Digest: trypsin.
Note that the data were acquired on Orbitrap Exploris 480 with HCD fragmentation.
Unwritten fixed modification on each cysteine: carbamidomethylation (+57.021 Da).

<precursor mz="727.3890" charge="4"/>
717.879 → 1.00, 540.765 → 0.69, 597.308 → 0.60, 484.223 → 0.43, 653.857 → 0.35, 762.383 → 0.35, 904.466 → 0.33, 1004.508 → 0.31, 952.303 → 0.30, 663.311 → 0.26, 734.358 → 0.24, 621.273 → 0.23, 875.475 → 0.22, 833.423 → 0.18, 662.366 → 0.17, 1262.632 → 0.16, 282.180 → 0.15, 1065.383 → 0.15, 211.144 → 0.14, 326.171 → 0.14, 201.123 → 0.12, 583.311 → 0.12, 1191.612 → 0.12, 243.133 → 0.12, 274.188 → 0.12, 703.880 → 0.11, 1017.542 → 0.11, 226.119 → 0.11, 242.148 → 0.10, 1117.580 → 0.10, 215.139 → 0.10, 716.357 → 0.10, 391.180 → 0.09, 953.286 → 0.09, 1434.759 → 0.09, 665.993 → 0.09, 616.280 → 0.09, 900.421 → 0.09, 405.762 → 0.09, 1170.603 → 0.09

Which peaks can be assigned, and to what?
201.123 -> SL internal; 211.144 -> PL internal; 215.139 -> LT internal; 226.119 -> QP internal; 242.148 -> LQ internal; 243.133 -> LE internal; 282.180 -> PLA internal; 391.180 -> y3; 484.223 -> b8++; 540.765 -> b9++; 597.308 -> b10++; 616.280 -> b5; 621.273 -> y5; 653.857 -> b11++; 716.357 -> y6-H2O; 717.879 -> b12++; 734.358 -> y6; 833.423 -> y7; 904.466 -> y8; 1017.542 -> y9; 1191.612 -> y11; 1262.632 -> y12; 1434.759 -> b12

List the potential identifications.
* RCGLEVHDLILQPLASSLAVLTEDEK	0.99
Likely co-fragmented peptide: CDM(ox)VDDAELLELVEMEVR, charge 3, m/z 728.00; its peaks: 274.188 -> y2; 663.311 -> y5; 762.383 -> y6; 952.303 -> b8; 1004.508 -> y8; 1065.383 -> b9